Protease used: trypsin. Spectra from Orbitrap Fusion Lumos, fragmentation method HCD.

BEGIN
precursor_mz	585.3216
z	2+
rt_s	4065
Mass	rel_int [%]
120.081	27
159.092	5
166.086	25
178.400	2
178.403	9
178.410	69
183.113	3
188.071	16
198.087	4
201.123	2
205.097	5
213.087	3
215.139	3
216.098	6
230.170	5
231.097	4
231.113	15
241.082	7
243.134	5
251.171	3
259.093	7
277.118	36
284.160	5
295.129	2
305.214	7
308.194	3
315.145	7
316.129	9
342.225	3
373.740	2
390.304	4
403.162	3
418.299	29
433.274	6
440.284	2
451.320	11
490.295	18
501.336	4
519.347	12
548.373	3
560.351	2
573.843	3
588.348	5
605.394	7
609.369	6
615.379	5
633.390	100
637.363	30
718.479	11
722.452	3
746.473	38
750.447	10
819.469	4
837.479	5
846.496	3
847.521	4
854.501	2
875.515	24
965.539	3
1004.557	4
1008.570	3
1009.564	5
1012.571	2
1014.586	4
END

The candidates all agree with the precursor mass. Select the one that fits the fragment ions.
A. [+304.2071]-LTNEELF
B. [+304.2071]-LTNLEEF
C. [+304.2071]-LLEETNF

Answer: B
Per candidate, the matched b and y ions number 5 for A, 8 for B and 3 for C.

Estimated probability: 0.99
Peak identities:
120.081: immonium F
166.086: y1
198.087: internal TN-H2O
215.139: internal LE-CO
216.098: internal TN
231.097: internal EE-CO
241.082: internal EE-H2O
243.134: internal LE
259.093: internal EE
277.118: y2-H2O
295.129: y2
305.214: whole tag
390.304: a1
418.299: b1
501.336: b2-H2O
519.347: b2
605.394: a3
615.379: b3-H2O
633.390: b3
718.479: a4
746.473: b4
847.521: a5
875.515: b5
1004.557: b6